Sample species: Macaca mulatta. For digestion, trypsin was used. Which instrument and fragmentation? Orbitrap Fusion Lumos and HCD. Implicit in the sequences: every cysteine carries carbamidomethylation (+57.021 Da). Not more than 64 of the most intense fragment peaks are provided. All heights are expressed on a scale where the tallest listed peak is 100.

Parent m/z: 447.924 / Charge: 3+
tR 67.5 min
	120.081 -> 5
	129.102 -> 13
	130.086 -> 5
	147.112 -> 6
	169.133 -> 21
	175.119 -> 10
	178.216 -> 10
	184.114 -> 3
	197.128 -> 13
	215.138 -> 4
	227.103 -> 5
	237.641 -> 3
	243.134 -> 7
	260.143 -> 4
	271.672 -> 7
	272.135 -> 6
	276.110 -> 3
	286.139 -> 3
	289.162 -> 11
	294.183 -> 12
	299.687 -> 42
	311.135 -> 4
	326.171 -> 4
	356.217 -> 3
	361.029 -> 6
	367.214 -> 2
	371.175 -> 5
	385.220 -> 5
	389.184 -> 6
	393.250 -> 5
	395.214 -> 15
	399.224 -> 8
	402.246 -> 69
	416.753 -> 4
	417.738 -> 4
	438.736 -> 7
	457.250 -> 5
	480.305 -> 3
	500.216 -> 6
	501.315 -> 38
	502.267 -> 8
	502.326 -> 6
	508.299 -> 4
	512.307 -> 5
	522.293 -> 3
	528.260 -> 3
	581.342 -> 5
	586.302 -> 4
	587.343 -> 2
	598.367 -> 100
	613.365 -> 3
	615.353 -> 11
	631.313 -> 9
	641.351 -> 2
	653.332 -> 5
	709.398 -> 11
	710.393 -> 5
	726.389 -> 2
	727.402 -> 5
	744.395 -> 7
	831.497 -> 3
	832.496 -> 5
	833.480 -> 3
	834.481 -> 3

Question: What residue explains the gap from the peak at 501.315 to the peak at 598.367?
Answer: That is a gap of 97.052, so it matches proline (P) (residue mass 97.053).

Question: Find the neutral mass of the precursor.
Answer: 1340.750 Da, the result of (m/z minus 1.00728) times 3.

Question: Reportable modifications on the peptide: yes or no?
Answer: None.

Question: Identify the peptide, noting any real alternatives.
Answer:
  MKELLEPVLNR, 0.99

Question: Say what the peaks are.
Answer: 598.37 y5+; 402.25 y3+; 299.69 y5++; 501.32 y4+; 169.13 internal PV-CO; 197.13 internal PV; 615.35 b5+; 289.16 y2+; 709.40 y6-H2O+; 175.12 y1+; 502.27 b4+; 744.40 b6+; 243.13 internal EL; 389.18 b3+; 272.14 y2-NH3+; 581.34 y5-NH3+; 727.40 y6+; 227.10 internal EP; 385.22 y3-NH3+; 371.18 b3-H2O+; 260.14 b2+; 326.17 internal EPV; 215.14 internal EL-CO; 356.22 internal ELL; 726.39 b6-H2O+

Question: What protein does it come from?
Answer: Apolipoprotein C-IV (APOC4, A0A5F8A7J9), residues 54 to 64 (not unique: other genes encoding it, 1).